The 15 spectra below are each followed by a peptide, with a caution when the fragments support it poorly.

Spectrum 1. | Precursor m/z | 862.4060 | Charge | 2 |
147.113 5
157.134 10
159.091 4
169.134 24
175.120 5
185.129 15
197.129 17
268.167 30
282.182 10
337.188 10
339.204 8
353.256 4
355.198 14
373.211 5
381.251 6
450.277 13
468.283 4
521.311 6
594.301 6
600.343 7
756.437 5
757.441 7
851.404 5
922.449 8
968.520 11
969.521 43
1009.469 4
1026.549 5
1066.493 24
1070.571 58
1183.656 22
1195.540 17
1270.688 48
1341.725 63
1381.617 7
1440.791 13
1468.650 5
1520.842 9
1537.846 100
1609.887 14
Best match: IAASWEGSAQEGYQAR (prob. 99%)
Peak identities: a2 157.134; W immonium 159.091; y1 175.120; b2 185.129; y5 594.301; y7 851.404; y8 922.449; y9 1009.469; y10 1066.493; y11 1195.540; y12 1381.617; y13 1468.650

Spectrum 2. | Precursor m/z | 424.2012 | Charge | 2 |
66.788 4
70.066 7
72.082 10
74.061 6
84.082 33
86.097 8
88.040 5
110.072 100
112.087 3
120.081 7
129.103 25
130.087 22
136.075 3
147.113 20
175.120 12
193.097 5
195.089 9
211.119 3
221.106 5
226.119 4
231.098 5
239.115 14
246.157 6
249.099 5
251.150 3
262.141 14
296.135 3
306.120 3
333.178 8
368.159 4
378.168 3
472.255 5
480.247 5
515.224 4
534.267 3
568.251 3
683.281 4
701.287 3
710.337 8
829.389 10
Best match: HTEFADK (prob. 99%)
Peak identities: T immonium 74.061; K-NH3 immonium 84.082; D immonium 88.040; H immonium 110.072; F immonium 120.081; y1-H2O 129.103; y1-NH3 130.087; y1 147.113; a2 211.119; b2-H2O 221.106; TE internal 231.098; b2 239.115; y2 262.141; y3 333.178; b3 368.159; TEF internal 378.168; y4 480.247; b4 515.224; b5-H2O 568.251; b6-H2O 683.281; b6 701.287; y6 710.337

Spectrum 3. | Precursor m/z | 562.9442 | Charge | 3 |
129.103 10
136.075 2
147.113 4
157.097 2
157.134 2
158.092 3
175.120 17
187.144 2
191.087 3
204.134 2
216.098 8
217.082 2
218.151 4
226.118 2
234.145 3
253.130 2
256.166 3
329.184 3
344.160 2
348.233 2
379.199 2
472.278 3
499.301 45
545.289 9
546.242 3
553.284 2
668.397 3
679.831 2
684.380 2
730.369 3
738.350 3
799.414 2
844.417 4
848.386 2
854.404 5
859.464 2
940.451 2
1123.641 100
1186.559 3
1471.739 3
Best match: SQLAAEDKNGQPIC(cam)R (prob. 90%)
Peak identities: y1-NH3 158.092; y1 175.120; b2 216.098; b3 329.184; y4 545.289; y12^2 679.831; y6 730.369; y7 844.417; y13 1471.739

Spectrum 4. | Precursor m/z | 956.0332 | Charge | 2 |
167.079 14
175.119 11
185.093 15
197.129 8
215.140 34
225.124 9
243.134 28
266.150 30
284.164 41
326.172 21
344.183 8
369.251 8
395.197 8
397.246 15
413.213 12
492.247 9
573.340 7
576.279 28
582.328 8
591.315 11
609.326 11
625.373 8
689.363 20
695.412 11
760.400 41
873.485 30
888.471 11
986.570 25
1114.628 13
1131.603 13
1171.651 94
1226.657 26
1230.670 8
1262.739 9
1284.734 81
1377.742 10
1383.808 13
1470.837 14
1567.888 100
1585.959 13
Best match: ELTPSVLGQLIALYEHK (prob. 99%)
Peak identities: PS internal 185.093; a2 215.140; b2-H2O 225.124; b2 243.134; b3-H2O 326.172; b3 344.183; PSVL internal 397.246; y3 413.213; y4 576.279; PSVLGQ internal 582.328; b6-H2O 609.326; y5 689.363; y6 760.400; y7 873.485; y8 986.570; y9 1114.628; y10 1171.651; y11 1284.734; y12 1383.808; y13 1470.837; y14 1567.888

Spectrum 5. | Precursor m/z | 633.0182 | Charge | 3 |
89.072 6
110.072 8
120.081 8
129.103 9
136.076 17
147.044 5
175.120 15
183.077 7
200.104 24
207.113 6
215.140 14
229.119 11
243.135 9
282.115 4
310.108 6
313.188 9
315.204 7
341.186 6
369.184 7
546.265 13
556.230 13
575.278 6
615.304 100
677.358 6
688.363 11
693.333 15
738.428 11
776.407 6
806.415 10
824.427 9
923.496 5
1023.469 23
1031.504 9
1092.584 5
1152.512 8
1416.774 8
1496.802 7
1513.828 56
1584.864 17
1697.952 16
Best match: AQLAPPARPAADAPALPGGR (prob. 90%)
Peak identities: y1 175.120; b2-NH3 183.077; b2 200.104; b3 313.188; y8 738.428; y12 1092.584; y15 1416.774; y16-NH3 1496.802; y16 1513.828; y17 1584.864; y18 1697.952

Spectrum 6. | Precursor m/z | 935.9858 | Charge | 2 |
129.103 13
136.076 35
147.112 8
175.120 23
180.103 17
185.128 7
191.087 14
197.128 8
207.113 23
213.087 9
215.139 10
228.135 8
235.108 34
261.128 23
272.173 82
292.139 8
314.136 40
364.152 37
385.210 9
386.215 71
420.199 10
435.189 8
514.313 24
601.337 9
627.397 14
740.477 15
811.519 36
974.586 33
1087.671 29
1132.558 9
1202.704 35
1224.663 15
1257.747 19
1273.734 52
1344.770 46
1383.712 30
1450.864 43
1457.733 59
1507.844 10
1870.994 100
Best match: YAEYAADLYALLKPGGR (prob. 99%)
Peak identities: Y immonium 136.076; y1 175.120; AL internal 185.128; a2 207.113; b2 235.108; b3 364.152; y4 386.215; AEYA internal 435.189; y5 514.313; y6 627.397; y7 740.477; y8 811.519; y9 974.586; y10 1087.671; y11 1202.704; y12 1273.734; y13 1344.770; y14 1507.844

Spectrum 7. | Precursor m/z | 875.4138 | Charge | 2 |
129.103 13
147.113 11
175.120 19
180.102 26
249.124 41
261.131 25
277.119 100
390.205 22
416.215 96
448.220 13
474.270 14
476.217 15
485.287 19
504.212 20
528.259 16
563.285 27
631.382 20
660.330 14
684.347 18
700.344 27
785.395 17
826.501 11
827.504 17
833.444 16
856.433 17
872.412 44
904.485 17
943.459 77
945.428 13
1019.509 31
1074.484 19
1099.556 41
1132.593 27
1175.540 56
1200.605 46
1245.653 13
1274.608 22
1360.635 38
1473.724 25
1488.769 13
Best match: FELC(cam)TGVSGVHFPGDK (prob. 99%)
Peak identities: y1-H2O 129.103; y1 147.113; a2 249.124; b2 277.119; b3 390.205; y4 416.215; ELC(cam)T internal 504.212; y5 563.285; y6 700.344; y8 856.433; y9 943.459; y11 1099.556; y12 1200.605; y13 1360.635; y14 1473.724

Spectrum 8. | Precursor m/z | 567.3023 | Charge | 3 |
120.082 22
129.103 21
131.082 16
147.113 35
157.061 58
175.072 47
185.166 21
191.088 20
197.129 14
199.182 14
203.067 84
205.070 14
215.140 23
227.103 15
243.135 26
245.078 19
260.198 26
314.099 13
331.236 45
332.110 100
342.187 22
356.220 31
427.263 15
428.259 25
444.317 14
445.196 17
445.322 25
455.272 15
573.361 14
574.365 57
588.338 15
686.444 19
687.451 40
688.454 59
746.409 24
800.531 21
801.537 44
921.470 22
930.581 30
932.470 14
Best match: EAPMLLIGEGTAEIQK (prob. 90%)
Peak identities: y1-H2O 129.103; y1 147.113; y5 588.338; y7 746.409; y9 932.470

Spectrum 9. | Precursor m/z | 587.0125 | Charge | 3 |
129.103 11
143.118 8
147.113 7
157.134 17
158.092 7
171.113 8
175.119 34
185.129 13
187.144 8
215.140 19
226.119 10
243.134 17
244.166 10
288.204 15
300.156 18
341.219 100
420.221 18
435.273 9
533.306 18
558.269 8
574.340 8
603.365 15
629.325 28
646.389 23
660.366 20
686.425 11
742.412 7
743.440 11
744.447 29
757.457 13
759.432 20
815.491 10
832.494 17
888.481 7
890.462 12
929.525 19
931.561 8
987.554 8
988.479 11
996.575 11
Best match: LAHLPAPQVSVLIGTSR (prob. 99%)
Peak identities: a2 157.134; y1-NH3 158.092; y1 175.119; b2 185.129; y4 420.221; b4 435.273; y5 533.306; b6 603.365; y6 646.389; y8 832.494; y9 931.561; b10-H2O 996.575

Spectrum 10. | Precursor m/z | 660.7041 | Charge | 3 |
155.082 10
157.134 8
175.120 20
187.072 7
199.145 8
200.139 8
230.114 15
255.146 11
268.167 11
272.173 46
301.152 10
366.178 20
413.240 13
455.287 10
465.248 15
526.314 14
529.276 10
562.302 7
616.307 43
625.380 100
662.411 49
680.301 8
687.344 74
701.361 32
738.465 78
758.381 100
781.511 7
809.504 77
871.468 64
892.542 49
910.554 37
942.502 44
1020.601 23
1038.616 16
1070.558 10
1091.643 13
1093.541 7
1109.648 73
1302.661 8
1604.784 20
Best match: RVQAAVIATQALAASQEPR (prob. 99%)
Peak identities: y1 175.120; TQ internal 230.114; y2-NH3 255.146; y2 272.173; ATQ internal 301.152; b5 526.314; y4 529.276; y5 616.307; b6 625.380; y6 687.344; b7 738.465; y7 758.381; a8 781.511; b8 809.504; y8 871.468; b9-H2O 892.542; b9 910.554; y9 942.502; b10-H2O 1020.601; b10 1038.616; y10 1070.558; b11-H2O 1091.643; b11 1109.648

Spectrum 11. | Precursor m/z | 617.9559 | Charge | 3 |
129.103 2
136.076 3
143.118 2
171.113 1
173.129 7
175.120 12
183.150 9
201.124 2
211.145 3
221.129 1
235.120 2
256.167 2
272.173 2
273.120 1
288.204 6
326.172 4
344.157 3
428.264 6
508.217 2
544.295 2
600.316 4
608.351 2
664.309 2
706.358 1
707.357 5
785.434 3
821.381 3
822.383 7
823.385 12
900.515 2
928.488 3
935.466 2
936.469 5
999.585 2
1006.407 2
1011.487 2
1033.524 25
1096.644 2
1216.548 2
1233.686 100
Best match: GPVSQGLGYEEAGVAM(ox)DR (prob. 60%) or something unlisted (prob. 40%)
Peak identities: Y immonium 136.076; y1 175.120; y2-NH3 273.120; y4 508.217; y6 664.309

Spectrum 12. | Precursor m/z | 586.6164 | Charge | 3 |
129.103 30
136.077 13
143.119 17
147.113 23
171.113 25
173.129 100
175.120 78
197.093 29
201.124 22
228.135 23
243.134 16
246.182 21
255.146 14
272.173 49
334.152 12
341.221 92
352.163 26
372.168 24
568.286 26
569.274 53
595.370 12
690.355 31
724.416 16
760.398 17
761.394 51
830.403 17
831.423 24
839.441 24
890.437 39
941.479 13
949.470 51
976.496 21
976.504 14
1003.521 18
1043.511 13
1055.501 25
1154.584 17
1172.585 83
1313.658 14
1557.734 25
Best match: SLDEGAVHPWSHGHTK (prob. 90%)
Peak identities: y1-H2O 129.103; y1 147.113; a2 173.129; b2 201.124; y8 949.470; y12 1313.658; y14 1557.734

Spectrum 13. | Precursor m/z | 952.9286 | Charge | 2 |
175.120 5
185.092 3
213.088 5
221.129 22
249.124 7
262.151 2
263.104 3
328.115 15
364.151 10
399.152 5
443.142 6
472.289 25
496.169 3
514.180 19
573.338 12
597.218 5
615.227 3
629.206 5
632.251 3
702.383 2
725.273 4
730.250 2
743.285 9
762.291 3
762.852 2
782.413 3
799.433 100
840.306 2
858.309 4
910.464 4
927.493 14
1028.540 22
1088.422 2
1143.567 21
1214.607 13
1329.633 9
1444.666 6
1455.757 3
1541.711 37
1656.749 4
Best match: TFDPDDADTQPETPLSR (prob. 99%)
Peak identities: y1 175.120; DP-CO internal 185.092; DP internal 213.088; a2 221.129; b2 249.124; y2 262.151; FD internal 263.104; DPD internal 328.115; b3 364.151; PDDA internal 399.152; DPDD internal 443.142; y4 472.289; PDDAD internal 514.180; y5 573.338; PDDADT internal 615.227; y6 702.383; b7 762.291; y14-NH3^2 762.852; y7-NH3 782.413; y7 799.433; y8-NH3 910.464; y8 927.493; y9 1028.540; b10-H2O 1088.422; y10 1143.567; y11 1214.607; y12 1329.633; y13 1444.666; y14 1541.711; y15 1656.749

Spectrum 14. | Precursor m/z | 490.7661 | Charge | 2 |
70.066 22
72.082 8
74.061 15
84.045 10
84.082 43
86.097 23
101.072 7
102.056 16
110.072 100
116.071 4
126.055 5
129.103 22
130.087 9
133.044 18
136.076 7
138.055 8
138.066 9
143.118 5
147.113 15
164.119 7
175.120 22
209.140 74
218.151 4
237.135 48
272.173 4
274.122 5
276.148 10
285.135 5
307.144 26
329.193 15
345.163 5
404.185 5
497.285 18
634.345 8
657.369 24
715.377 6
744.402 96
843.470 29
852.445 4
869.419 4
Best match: HVSPGQSLR (prob. 98%)
Peak identities: P immonium 70.066; V immonium 72.082; Q-NH3 immonium 84.045; L/I immonium 86.097; Q immonium 101.072; H immonium 110.072; y1 175.120; a2 209.140; b2 237.135; y6 657.369; y7 744.402; y8 843.470

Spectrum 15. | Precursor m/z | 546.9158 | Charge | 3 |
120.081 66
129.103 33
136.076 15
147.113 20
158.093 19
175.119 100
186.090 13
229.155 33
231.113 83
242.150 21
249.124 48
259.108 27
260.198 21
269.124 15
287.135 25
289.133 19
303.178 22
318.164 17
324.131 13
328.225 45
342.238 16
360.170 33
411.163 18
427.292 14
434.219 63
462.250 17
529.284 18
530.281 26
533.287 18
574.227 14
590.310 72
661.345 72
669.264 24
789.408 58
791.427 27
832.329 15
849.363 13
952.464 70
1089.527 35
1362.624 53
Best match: EFSGEHYQAGVMQR (prob. 99%)
Peak identities: F immonium 120.081; Y immonium 136.076; y1-NH3 158.093; y1 175.119; a2 249.124; b2-H2O 259.108; y2 303.178; GEH internal 324.131; SGEH internal 411.163; y3 434.219; y4 533.287; y5 590.310; y6 661.345; b6-H2O 669.264; y7 789.408; b7-H2O 832.329; y8 952.464; y9 1089.527; y12 1362.624

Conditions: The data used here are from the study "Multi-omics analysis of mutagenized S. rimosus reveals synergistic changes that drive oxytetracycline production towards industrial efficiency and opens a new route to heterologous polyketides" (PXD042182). This one is from Streptomyces rimosus subsp. rimosus. The protease used was trypsin. The peptides were measured on Q Exactive HF. Charge deconvolution was applied to those fragments whose charge was readable.